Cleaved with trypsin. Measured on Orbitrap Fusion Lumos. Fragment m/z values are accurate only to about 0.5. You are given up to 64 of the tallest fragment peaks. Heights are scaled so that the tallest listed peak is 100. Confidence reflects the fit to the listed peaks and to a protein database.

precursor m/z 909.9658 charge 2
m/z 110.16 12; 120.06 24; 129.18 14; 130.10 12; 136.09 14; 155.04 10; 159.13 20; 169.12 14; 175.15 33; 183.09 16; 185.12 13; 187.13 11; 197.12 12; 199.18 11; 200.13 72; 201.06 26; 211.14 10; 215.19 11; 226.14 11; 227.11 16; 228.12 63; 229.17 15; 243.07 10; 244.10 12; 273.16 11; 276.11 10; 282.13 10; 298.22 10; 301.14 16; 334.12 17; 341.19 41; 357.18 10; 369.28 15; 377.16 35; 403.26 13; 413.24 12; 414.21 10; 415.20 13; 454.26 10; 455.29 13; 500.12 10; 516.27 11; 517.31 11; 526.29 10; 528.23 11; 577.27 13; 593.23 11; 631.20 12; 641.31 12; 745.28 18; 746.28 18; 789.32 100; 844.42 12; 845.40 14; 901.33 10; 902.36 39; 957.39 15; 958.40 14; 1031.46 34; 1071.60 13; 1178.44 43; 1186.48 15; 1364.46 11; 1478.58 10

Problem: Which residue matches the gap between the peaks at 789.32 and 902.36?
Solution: The spacing comes out at 113.04. That corresponds to leucine or isoleucine (L/I), residue mass 113.08.

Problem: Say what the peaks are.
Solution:
mz,ion
175.15,y1 +R
377.16,y3 +MA
593.23,y5 +TD
789.32,y7 +PV
902.36,y8 +I
1031.46,y9 +E
516.27,y9^2+
1178.44,y10 +F
1478.58,y12 +NW
228.12,b2 +NL
341.19,b3 +I
455.29,b4 +N
641.31,b5 +W
211.14,b2-NH3
200.13,a2
120.06,imm F
159.13,imm W

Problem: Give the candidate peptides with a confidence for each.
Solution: NLINWFEIPVTDMAR (99%)

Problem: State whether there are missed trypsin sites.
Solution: It has none.